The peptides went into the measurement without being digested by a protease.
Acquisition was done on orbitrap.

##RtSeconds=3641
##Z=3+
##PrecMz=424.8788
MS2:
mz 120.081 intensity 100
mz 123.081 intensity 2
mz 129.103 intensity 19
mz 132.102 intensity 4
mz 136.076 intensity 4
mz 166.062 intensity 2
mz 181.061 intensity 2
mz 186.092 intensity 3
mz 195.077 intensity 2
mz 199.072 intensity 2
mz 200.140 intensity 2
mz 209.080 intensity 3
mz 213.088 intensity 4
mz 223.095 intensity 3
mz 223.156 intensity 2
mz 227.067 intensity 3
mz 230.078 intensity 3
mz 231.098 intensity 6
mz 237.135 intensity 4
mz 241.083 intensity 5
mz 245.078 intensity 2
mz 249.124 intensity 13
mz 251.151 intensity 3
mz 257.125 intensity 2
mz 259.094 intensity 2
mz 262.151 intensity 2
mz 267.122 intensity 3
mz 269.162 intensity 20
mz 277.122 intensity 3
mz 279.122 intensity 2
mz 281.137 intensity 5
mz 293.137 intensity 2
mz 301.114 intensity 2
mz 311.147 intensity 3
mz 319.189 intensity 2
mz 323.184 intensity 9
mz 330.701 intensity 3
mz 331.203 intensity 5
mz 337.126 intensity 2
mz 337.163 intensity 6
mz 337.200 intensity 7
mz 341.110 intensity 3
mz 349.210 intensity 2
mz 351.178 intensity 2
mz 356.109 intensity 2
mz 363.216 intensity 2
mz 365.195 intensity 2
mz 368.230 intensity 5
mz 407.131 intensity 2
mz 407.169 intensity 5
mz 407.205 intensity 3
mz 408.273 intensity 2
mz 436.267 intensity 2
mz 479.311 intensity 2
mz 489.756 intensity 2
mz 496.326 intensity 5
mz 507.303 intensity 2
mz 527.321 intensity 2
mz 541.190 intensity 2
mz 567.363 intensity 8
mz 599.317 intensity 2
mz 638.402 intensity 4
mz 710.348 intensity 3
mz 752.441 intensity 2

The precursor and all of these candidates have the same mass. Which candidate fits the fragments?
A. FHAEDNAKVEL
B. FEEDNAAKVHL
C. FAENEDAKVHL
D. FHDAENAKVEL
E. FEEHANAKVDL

The peptide is FEEDNAAKVHL (B).

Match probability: 0.99
Fragment assignments: 120.081 is immonium F, 269.162 is y2, 249.124 is a2, 567.363 is y5, 231.098 is int(EE-CO), 496.326 is y4, 368.230 is y3, 241.083 is int(EE-H2O), 237.135 is int(VH), 132.102 is y1, 638.402 is y6, 230.078 is int(DN), 251.151 is y2-H2O, 227.067 is int(ED-H2O), 277.122 is b2, 436.267 is int(AKVH), 200.140 is int(AK), 257.125 is int(NAA), 259.094 is int(EE), 301.114 is int(DNA), 245.078 is int(ED), 752.441 is y7, 489.756 is y9-H2O 2+